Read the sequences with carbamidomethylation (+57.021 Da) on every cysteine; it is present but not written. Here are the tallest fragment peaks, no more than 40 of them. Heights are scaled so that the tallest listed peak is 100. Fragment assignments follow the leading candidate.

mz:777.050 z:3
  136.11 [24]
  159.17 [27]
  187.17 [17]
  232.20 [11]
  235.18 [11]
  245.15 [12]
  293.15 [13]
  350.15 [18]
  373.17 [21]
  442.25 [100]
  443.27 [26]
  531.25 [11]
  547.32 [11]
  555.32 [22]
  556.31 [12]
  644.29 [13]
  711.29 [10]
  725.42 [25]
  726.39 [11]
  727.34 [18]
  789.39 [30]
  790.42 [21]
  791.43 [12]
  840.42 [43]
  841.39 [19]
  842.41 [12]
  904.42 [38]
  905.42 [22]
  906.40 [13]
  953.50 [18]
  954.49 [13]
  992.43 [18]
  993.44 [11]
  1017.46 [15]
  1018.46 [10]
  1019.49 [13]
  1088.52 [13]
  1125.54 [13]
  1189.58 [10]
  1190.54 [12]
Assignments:
ion	m/z
y9	992.43
y14^2	711.29
y4-H2O	442.25
y6-H2O	644.29
y8-NH3	904.42
y11-NH3	1189.58
b10-NH3	1019.49
y5 or b5	547.32
y4-H2O+i	443.27
y8-NH3+i	905.42
y9+i	993.44
Hits:
#1 FTQGLVDFGASDVAMKDSEIAK [tentative]

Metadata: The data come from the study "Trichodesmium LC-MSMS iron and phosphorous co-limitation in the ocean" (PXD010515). Sample from Trichodesmium erythraeum IMS101. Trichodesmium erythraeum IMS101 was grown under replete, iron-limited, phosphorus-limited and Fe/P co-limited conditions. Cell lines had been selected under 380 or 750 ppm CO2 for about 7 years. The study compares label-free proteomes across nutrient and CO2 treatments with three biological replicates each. Sample conditions: strain: IMS101. The proteins had been digested by trypsin. Measurements were performed with Orbitrap Fusion as the instrument. Fragment tolerance: 0.5 m/z.